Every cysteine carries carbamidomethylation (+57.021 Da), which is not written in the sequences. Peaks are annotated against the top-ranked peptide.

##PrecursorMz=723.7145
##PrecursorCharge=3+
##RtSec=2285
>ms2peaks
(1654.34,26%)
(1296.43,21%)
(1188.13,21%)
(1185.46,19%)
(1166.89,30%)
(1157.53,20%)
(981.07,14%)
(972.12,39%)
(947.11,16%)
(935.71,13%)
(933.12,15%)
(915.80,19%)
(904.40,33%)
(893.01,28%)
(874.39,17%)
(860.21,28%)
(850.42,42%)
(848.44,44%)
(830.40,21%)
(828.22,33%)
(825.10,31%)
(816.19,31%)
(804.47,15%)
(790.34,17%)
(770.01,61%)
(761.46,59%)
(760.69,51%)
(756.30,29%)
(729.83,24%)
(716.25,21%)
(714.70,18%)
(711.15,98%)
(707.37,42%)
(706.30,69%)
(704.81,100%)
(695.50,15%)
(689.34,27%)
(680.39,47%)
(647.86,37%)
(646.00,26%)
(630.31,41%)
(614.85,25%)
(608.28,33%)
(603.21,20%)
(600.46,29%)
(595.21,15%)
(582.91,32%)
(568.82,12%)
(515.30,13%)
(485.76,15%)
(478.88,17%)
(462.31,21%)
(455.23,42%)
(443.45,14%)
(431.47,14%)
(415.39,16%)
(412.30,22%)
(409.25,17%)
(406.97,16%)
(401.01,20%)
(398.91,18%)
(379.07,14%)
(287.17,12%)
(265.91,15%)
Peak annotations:
| m/z | ion |
|---|---|
| 515.30 | y4 |
| 630.31 | y5 |
| 874.39 | y7 |
| 729.83 | y13(2+) |
| 850.42 | y15(2+) |
| 972.12 | y18(2+) |
| 711.15 | b7 |
| 704.81 | b14(2+) |
| 828.22 | b16(2+) |
| 401.01 | y3-17 |
| 790.34 | b8-18 |
| 582.91 | b12-18(2+) |
| 761.46 | y6 or b15-18(2+) |
Peptide: ILSGVIQPTTGDIIMDPNER
Conf.: probable, 90%
Modified residues: none
Elemental formula: C93H157N25O32S
Precursor error: +3.2 ppm
Bond coverage: 7 of 19
From protein: ATPase subunit of ABC transporter with duplicated ATPase domains (C8U37_1239, A0A2T5IBQ4)
Location: 46-65

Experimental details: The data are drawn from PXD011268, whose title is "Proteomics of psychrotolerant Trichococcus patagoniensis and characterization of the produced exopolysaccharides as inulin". Species of origin: Trichococcus patagoniensis. The protein sample was treated with trypsin for digestion. How were the spectra acquired? On LTQ Orbitrap, using CID. MS2 resolution: low (0.5 m/z tolerance).